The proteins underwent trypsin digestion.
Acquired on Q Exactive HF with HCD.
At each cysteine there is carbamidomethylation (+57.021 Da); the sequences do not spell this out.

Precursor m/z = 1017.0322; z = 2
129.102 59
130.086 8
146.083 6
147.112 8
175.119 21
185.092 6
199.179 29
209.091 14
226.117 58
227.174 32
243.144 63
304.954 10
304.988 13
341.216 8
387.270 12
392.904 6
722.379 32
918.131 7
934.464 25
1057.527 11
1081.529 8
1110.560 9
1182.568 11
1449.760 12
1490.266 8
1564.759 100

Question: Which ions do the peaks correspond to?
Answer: 1564.759 y14, 243.144 internal-NK, 227.174 b2, 722.379 y6, 199.179 a2, 934.464 y8, 175.119 y1, 387.270 y3, 1182.568 y10, 1081.529 y9, 341.216 b3

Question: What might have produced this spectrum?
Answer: LINKPGLDTFPDYGDVLR (prob. 0.99)